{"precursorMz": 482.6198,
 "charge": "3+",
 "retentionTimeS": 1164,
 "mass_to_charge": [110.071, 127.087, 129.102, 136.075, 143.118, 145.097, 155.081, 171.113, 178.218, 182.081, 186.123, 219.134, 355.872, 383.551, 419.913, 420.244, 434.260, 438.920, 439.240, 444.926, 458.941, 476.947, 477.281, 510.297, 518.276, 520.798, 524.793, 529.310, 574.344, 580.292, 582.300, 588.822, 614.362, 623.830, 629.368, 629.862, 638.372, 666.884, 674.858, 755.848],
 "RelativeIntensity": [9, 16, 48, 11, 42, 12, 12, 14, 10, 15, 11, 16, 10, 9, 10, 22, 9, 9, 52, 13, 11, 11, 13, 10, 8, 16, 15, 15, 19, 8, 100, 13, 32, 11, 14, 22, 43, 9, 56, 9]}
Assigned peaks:
219.134 y2 +SL
434.260 y4 +SK
510.297 y9^2
574.344 y10^2 +K
638.372 y11^2 +Q
458.941 y12^3 +V
171.113 b2 +AV
614.362 b11^2
629.368 y11-H2O^2
629.862 y11-NH3^2
143.118 a2
476.947 precursor-NH3^3
477.281 precursor-NH3^3 iso1
Top hit: AVQKSRKVDSKSL (0.90)
Chemical formula: C61H112N20O20; Precursor mass error: +1.0 ppm; Share of listed intensity explained: 32%; Bonds covered: 6 of 12; From protein: Carbamoyl-phosphate synthase [ammonia], mitochondrial (CPS1, P31327); Location: 1476-1488; Protein's organism: Homo sapiens; Measured neutral mass: 1444.838 Da; Stretches of unproven order: S5-D9, S10-K11, S12-L13

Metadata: The material is from Homo sapiens. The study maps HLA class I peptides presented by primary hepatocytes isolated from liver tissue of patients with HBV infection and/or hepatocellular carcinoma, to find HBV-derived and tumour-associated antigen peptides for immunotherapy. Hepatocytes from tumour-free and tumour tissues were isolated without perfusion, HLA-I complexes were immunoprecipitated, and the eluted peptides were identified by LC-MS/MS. Sample conditions: extract: HLA-I bound peptides (immunoprecipitation). The peptides were not produced by a protease digestion step. Measured on Orbitrap Fusion Lumos (HCD).